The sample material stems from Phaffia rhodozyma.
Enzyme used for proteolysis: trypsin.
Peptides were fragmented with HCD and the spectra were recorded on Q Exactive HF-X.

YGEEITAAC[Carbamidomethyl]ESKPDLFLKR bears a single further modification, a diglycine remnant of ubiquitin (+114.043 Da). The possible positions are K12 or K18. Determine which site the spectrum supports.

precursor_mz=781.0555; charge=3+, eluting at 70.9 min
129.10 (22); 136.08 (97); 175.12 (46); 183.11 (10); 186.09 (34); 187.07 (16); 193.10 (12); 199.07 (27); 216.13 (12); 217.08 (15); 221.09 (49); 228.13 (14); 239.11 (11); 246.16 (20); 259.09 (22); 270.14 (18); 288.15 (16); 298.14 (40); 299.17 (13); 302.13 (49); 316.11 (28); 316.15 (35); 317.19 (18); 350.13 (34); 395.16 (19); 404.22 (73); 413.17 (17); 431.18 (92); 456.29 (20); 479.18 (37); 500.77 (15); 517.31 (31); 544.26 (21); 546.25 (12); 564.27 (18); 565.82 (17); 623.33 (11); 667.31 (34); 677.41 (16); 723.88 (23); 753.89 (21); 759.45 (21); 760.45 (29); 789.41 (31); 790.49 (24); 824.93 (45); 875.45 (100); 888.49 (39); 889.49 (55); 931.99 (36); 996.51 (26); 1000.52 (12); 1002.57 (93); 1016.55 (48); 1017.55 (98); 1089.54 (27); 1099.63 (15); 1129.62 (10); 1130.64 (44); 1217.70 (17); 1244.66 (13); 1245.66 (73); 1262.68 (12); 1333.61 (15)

Result: site K18, YGEEITAAC[Carbamidomethyl]ESKPDLFLK[GG]R. The signal assigned to y4 at 677.41, y5 at 790.49 and y7 at 1002.57 is compatible with K18 and not with K12.

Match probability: 0.99
Peak assignments: 875.45 y14(2+), 136.08 Imm-Y, 1002.57 y7, 221.09 b2, 175.12 y1, 824.93 y13(2+), 888.49 y6-NH3, 479.18 b4, 931.99 y15(2+), 350.13 b3, 789.41 y12(2+), 316.11 int. GEE, 1089.54 y18(2+), 996.51 y16(2+), 790.49 y5, 753.89 y11(2+), 1217.70 y9, 677.41 y4, 193.10 a2